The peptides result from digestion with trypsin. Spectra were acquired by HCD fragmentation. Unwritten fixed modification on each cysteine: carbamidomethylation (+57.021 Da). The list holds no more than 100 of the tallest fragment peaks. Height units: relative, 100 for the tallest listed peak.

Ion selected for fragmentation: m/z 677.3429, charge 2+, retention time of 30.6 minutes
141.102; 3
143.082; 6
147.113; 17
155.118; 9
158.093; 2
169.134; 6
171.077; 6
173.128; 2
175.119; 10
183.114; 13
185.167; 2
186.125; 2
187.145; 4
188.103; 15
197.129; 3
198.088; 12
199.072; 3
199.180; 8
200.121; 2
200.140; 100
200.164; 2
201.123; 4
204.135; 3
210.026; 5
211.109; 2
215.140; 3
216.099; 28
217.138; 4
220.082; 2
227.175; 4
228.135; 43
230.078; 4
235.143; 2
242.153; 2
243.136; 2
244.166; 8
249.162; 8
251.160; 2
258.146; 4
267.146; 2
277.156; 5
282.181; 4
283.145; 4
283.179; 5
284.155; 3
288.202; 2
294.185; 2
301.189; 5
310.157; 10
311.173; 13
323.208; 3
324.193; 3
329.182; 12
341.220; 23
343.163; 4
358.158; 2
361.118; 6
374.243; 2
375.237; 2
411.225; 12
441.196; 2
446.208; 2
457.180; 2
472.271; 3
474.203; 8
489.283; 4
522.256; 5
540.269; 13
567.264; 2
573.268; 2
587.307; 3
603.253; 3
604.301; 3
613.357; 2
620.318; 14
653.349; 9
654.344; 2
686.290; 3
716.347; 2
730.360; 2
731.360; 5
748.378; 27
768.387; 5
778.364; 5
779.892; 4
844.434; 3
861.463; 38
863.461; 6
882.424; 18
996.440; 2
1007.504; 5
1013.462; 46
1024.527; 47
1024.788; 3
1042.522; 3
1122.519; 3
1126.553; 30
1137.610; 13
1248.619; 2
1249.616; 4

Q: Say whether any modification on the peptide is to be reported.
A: The answer is no.

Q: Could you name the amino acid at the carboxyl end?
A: K = lysine.

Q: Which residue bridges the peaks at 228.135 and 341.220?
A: gap=113.085; residue=leucine or isoleucine (L/I); residue mass=113.084

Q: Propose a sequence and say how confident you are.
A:
#1 NLIMNDIETYK: 0.99

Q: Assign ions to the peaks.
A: 147.113 is y1; 411.225 is y3; 540.269 is y4; 653.349 is y5; 768.387 is y6; 882.424 is y7; 1013.462 is y8; 1126.553 is y9; 620.318 is y10 2+; 228.135 is b2; 341.220 is b3; 522.256 is y4-H2O; 996.440 is y8-NH3; 211.109 is b2-NH3; 323.208 is b3-H2O; 324.193 is b3-NH3; 200.140 is a2; 199.180 is internal LI-CO; 215.140 is internal IE-CO; 227.175 is internal LI; 230.078 is internal ND; 243.136 is internal IE; 343.163 is internal NDI; 361.118 is internal MND; 474.203 is internal IMND

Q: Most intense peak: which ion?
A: The ion a2 accounts for m/z 200.140: the first 2 residues (NL), charge 1+, minus CO.

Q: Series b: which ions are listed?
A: b2 and b3.

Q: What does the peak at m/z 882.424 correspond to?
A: It is y7 at m/z 882.424: the last 7 residues (NDIETYK), charge 1+.